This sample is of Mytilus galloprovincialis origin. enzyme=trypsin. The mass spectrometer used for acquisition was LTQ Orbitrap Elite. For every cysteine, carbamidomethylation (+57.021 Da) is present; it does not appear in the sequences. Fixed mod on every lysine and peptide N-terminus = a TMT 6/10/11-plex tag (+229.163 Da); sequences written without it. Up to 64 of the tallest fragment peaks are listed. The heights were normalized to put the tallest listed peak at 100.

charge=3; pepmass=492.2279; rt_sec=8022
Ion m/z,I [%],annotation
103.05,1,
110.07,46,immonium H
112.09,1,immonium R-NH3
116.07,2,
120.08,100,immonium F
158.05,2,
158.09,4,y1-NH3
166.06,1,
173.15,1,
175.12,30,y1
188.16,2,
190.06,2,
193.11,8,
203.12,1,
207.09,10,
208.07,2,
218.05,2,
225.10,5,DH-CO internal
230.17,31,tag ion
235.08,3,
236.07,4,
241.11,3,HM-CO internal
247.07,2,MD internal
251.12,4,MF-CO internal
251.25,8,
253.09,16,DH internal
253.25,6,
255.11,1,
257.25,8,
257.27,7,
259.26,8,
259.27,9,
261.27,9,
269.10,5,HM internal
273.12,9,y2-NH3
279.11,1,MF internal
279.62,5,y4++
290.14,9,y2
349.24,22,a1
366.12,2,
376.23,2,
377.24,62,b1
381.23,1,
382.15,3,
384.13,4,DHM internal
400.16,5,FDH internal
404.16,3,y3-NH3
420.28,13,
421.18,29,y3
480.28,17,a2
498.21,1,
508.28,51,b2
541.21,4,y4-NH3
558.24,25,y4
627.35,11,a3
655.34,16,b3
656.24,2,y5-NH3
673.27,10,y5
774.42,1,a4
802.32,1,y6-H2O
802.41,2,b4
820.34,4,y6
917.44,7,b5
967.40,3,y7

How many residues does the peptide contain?
Residues: 9.

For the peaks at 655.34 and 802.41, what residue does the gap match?
The difference is 147.07, which corresponds to phenylalanine (F), residue mass 147.07.

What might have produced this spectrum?
FMFFDHMDR
Conf.: very high

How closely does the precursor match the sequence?
The m/z should be 492.2318 in theory, so the error is -8.0 ppm.

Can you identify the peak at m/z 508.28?
Peak m/z 508.28 -> b2: the first 2 residues (FM), charge 1+.

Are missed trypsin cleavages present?
None present.

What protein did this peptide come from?
Lysosomal protein NCU-G1 (MGAL_10B065666, A0A8B6FR73), residues 196 to 204.